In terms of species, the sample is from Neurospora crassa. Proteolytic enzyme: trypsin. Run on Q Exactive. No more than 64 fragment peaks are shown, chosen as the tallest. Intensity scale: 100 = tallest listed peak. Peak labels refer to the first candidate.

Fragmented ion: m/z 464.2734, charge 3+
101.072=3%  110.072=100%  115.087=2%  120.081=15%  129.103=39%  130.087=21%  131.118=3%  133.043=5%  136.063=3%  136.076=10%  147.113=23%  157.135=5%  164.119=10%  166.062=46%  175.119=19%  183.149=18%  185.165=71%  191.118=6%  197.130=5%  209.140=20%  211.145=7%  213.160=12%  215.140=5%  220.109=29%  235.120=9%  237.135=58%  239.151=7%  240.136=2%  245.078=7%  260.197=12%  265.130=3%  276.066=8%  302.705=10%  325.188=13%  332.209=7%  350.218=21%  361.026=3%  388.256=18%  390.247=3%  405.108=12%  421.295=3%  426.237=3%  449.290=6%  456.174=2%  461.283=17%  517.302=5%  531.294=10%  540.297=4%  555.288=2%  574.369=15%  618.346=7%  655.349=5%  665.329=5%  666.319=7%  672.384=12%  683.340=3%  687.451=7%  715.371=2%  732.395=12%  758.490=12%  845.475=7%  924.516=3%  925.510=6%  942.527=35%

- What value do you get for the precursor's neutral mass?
  Using (m/z − 1.00728) × 3, the mass is 1389.798 Da.

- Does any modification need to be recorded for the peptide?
  Nope.

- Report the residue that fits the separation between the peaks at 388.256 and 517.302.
  The gap is 129.046, which matches glutamate (E), residue mass 129.043.

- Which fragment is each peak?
  m/z 147.113: y1
m/z 260.197: y2
m/z 388.256: y4
m/z 517.302: y5
m/z 618.346: y6
m/z 732.395: y7
m/z 845.475: y8
m/z 942.527: y9
m/z 540.297: y10++
m/z 213.160: b2
m/z 449.290: b4
m/z 129.103: y1-H2O
m/z 130.087: y1-NH3
m/z 924.516: y9-H2O
m/z 531.294: y10-H2O++
m/z 185.165: a2
m/z 421.295: a4
m/z 183.149: internal PL-CO
m/z 209.140: internal VH-CO
m/z 211.145: internal PL
m/z 235.120: internal HP
m/z 237.135: internal VH
m/z 325.188: internal PLN
m/z 350.218: internal IVH
m/z 426.237: internal PLNT
m/z 110.072: immonium H

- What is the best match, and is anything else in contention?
  VIVHPLNTEGALK (99%)

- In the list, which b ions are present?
  b2 and b4.

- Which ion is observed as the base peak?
  Assignment for m/z 110.072: immonium H, i.e. the immonium ion of histidine.

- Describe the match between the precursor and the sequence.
  The mass error is +0.3 ppm, as the calculated m/z is 464.2733.